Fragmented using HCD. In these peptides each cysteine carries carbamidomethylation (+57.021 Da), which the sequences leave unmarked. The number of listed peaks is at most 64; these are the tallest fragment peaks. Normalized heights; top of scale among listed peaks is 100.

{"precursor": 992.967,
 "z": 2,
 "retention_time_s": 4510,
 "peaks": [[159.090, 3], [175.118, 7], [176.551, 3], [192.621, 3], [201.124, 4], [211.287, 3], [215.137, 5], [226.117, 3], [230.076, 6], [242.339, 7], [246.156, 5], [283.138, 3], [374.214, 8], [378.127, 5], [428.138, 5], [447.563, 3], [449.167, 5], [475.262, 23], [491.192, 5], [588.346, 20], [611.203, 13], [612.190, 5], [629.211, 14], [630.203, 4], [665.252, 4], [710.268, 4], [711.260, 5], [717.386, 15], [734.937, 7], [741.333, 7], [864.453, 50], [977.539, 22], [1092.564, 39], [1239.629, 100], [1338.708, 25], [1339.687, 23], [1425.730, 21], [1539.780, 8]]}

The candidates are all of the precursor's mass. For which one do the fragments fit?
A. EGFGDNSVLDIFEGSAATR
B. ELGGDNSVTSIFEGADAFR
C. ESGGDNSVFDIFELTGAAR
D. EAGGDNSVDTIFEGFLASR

C fits best. Matched b and y ions per candidate: 1 for A, 1 for B, 13 for C and 1 for D.

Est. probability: 99%
What each peak is: 1239.629 [y11], 864.453 [y8], 1092.564 [y10], 1338.708 [y12], 475.262 [y5], 977.539 [y9], 1425.730 [y13], 588.346 [y6], 717.386 [y7], 629.211 [b7-H2O], 1539.780 [y14], 374.214 [y4], 175.118 [y1], 230.076 [internal-DN], 246.156 [y2], 215.137 [internal-LT], 428.138 [b5-H2O], 630.203 [b7-NH3]